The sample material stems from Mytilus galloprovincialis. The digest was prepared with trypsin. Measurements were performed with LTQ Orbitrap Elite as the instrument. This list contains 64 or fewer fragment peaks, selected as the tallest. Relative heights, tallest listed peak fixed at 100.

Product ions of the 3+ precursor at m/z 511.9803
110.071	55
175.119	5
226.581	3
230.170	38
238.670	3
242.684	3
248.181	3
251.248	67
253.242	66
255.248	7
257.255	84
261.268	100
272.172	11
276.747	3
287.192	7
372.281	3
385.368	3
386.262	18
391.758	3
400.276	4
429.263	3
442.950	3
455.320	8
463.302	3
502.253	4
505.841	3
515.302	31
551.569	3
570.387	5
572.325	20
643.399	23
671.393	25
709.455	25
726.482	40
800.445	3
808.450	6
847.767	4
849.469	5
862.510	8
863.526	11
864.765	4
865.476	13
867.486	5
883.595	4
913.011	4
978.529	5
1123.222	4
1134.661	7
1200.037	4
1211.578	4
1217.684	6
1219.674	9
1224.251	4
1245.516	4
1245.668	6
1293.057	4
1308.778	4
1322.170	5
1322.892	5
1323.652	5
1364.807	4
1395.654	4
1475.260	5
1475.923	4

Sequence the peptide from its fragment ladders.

The precursor ion at m/z 511.9803 carries charge 3+, so its neutral mass is 1532.919 Da.

For the y series, read from the C-terminus and start from water plus a proton (19.018):
y1 175.119: +156.101 = R
y2 272.172: +97.053 = P
y4 726.482: +454.310 = maybe K(+229.16) + P; order not shown
y(n) 1134.661: +408.179 = residues left unassigned
Step from the final y ion to the whole peptide (MH+): 399.27 = maybe A + V, or G + L/I, after taking off the terminal +229.16; order not shown

b series (read from the N-terminus; start 1.007, a proton):
b1 287.192: +286.185 = G with the terminal +229.16
b2 400.276: +113.084 = L/I
b3 515.302: +115.026 = a gap consistent with D
b4 572.325: +57.023 = G
b5 671.393: +99.068 = V
b6 808.450: +137.057 = H

From these steps alone: [TMT6plex]-GL[115.026 Da]GVH[454.310 Da]PR. I and L are not distinguished.

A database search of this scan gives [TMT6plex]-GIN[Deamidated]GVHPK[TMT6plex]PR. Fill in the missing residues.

The gap of 115.026 is N[Deamidated], calculated 115.027.
The gap of 454.310 is PK[TMT6plex], calculated 454.311.
Calculated mass 1532.919 Da; observed 1532.919 Da.

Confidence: almost certain
Explained peaks: {"110.071": "Imm-H", "726.482": "y4", "230.170": "intact tag", "515.302": "b3", "671.393": "b5", "709.455": "y4-NH3", "643.399": "a5", "572.325": "b4", "272.172": "y2", "287.192": "b1", "1134.661": "y8", "808.450": "b6", "175.119": "y1", "400.276": "b2", "372.281": "a2"}